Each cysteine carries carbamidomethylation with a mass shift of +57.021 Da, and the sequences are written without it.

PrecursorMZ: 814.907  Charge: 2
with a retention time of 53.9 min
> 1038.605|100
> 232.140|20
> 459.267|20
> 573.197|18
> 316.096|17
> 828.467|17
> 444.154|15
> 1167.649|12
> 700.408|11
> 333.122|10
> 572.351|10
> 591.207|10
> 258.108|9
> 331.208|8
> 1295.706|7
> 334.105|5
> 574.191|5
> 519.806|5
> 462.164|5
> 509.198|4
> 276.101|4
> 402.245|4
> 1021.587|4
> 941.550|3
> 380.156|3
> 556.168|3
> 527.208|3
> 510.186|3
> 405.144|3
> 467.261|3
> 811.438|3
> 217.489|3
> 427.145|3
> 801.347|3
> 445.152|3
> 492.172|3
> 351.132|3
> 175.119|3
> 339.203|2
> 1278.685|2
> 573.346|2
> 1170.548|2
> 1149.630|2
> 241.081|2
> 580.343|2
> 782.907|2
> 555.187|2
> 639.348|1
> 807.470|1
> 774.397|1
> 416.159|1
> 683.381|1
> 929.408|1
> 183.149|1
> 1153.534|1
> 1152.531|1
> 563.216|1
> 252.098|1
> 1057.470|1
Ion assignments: 175.119 = y1 +R, 232.140 = y2 +G, 331.208 = y3 +V, 402.245 = y4 +A, 459.267 = y5 +G, 572.351 = y6 +L, 700.408 = y7 +Q, 828.467 = y8 +Q, 941.550 = y9 +I, 1038.605 = y10 +P, 519.806 = y10++, 1167.649 = y11 +E, 1295.706 = y12 +Q, 334.105 = b3 +EGM(ox), 462.164 = b4 +Q, 591.207 = b5 +E, 801.347 = b7 +PI, 929.408 = b8 +Q, 1057.470 = b9 +Q, 1170.548 = b10 +L, 683.381 = y7-NH3, 811.438 = y8-NH3, 1021.587 = y10-NH3, 1149.630 = y11-H2O, 1278.685 = y12-NH3, 639.348 = y12-H2O++, 316.096 = b3-H2O, 444.154 = b4-H2O, 527.208 = b5-CH4SO, 573.197 = b5-H2O, 1152.531 = b10-H2O, 563.216 = a5, 782.907 = precursor-CH4SO++, 258.108 = QE internal, 276.101 = M(ox)Q internal, 333.122 = GM(ox)Q internal, 339.203 = PIQ internal, 405.144 = M(ox)QE internal, 467.261 = PIQQ internal, 580.343 = PIQQL internal, 1153.534 = b10-H2O iso1
Proposed sequence: EGM(ox)QEPIQQLGAVGR
Probability correct: 0.99
Formula: C67H113N21O24S
Theoretical neutral mass: 1627.7988 Da
Share of listed intensity explained: 89%
Bond coverage: 12 of 14
Protein's organism: Bos taurus

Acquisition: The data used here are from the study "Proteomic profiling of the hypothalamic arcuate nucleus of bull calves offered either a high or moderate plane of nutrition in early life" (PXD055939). Organism(s): Bos taurus. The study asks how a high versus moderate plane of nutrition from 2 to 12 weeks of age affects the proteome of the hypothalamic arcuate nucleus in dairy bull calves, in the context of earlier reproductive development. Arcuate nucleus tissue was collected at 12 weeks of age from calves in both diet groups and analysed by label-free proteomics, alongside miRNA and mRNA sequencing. The sample: material: hypothalamic arcuate nucleus. Protein cleavage by trypsin. The peptide ions were fragmented by HCD; the mass spectrometer was Q Exactive HF.